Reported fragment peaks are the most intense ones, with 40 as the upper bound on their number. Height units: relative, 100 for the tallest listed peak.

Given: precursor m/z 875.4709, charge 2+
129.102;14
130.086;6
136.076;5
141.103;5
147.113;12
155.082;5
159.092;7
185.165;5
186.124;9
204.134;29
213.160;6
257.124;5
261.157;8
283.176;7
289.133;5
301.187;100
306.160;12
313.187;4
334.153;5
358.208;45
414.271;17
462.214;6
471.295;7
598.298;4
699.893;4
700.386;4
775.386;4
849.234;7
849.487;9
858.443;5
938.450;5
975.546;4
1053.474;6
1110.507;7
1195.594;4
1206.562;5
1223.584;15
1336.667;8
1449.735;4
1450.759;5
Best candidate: WFQQK[+57.0215]YDGIILPGK (confidence 70%); alternatively none of these (confidence 30%)
Assignments:
ion	m/z
y1+	147.11
y2+	204.13
y3+	301.19
y4+	414.27
y9+	975.55
b2+	334.15
b3+	462.21
b5+	775.39
b6+	938.45
b7+	1053.47
b8+	1110.51
b9+	1223.58
b10+	1336.67
b11+	1449.74
y1-H2O+	129.10
y1-NH3+	130.09
y2-H2O+	186.12
y3-H2O+	283.18
y12-H2O++	699.89
y12-NH3++	700.39
b9-NH3+	1206.56
a2+	306.16
a9+	1195.59
int. PG	155.08
int. QQ	257.12
immonium Y	136.08
immonium W	159.09

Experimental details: Organism: Homo sapiens. The sample: strain: HEK293T; material: cells; treatment: paclitaxel (mitotic arrest); time: mitosis; medium: DMEM with 10% fetal bovine serum; extract: anti-FLAG immunoprecipitation, in-gel digest. The protease here was trypsin. Note that the data were acquired on Q Exactive HF with HCD fragmentation.